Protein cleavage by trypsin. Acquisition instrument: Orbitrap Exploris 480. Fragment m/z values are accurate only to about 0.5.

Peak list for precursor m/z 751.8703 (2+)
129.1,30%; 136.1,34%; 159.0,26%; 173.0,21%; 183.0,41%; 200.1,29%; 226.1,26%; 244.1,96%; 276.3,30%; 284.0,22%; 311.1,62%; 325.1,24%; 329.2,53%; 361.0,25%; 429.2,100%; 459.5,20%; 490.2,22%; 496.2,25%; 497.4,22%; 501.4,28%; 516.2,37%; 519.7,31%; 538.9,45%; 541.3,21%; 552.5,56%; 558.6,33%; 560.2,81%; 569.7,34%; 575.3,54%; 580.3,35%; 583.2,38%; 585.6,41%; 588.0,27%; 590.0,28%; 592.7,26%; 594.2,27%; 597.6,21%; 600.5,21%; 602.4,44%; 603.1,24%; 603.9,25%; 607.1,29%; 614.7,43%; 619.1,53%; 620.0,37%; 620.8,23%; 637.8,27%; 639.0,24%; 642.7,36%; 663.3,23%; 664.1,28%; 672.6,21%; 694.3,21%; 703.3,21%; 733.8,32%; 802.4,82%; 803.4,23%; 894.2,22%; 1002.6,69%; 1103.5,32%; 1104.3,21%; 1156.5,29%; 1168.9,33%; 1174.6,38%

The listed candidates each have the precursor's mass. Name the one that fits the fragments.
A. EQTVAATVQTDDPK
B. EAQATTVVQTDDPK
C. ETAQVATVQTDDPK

The answer is B, EAQATTVVQTDDPK.

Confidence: 99%
Identified fragments: y1-H2O 129.1, a2 173.0, y2 244.1, b3-H2O 311.1, b3 329.2, b5 501.4, y10++ 552.5, y5 575.3, y11++ 588.0, b6 602.4, y6 703.3, y7 802.4, y7 13C 803.4, y9 1002.6, y10 1103.5, y10 13C 1104.3, y11 1174.6